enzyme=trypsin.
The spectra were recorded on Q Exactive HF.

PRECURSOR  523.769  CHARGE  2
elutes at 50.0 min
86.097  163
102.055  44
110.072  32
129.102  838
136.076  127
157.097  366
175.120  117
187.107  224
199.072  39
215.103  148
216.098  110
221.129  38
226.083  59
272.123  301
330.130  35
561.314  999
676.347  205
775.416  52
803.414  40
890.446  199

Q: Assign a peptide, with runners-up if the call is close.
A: GVDVDPAAFR
Reliability: high, 99%

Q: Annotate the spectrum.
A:
- a2, 129.102
- b2, 157.097
- y1, 175.120
- internal-VD-CO, 187.107
- internal-VD, 215.103
- b3, 272.123
- internal-DVD, 330.130
- y5, 561.314
- y6, 676.347
- y7, 775.416
- y8, 890.446

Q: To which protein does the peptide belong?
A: SAM-dependent methyltransferase (F6W70_14160, A0AAD3X1M5, Microbacterium maritypicum), residues 358 to 367; number of other genes with the same peptide: 3.

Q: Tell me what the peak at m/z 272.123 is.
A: The signal at m/z 272.123 corresponds to b3, namely the first 3 residues (GVD), charge 1+.

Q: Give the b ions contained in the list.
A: b2 and b3.

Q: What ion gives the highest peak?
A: Assignment for m/z 561.314: y5, i.e. the last 5 residues (PAAFR), charge 1+.